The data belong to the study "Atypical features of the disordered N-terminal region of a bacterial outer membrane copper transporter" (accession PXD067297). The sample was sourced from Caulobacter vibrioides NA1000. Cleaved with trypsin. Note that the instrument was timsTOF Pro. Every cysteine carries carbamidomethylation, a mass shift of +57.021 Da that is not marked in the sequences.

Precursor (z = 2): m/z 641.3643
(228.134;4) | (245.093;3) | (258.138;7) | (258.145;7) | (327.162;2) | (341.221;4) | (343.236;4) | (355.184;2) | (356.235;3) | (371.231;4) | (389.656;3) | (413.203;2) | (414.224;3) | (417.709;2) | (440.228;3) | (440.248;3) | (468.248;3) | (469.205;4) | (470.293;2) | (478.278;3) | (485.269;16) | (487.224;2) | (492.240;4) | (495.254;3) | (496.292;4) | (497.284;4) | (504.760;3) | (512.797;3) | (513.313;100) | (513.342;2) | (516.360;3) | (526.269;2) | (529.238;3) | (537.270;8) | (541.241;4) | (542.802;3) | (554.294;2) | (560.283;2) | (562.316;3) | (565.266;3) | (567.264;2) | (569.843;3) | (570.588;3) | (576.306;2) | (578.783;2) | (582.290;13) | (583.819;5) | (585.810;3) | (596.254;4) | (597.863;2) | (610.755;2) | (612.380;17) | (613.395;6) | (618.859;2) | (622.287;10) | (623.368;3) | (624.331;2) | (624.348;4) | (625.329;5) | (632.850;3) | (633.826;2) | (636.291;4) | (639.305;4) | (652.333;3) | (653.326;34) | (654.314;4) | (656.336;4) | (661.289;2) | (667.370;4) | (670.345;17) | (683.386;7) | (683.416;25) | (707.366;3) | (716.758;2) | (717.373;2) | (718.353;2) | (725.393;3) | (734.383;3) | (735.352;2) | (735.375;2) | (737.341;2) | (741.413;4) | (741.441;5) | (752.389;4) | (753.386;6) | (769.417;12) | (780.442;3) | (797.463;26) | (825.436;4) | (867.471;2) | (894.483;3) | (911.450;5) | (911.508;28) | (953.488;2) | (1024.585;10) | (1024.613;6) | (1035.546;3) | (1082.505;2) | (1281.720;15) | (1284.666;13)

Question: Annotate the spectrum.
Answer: 513.31 = y4, 612.38 = y5 +V, 683.42 = y6 +A, 797.46 = y7 +N, 911.51 = y8 +N, 1024.59 = y9 +L, 512.80 = y9^2, 258.15 = b3 +SGL, 371.23 = b4 +L, 485.27 = b5 +N, 670.35 = b7 +NA, 769.42 = b8 +V, 496.29 = y4-17, 780.44 = y7-17, 894.48 = y8-17, 468.25 = b5-17, 582.29 = b6-17, 652.33 = b7-18, 653.33 = b7-17, 752.39 = b8-17, 632.85 = prec-17^2, 1281.72 = prec, 228.13 = internal-LN

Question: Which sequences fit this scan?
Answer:
  SGLLNNAVPQLR 99%

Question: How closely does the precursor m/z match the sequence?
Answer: The calculated m/z comes out at 641.3673, for an error of -4.7 ppm.

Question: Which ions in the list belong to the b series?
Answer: b3, b4, b5, b7 and b8.

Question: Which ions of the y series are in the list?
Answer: y4, y5, y6, y7, y8 and y9.

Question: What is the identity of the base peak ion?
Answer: The ion at m/z 513.313 is y4, corresponding to the last 4 residues (PQLR), charge 1+.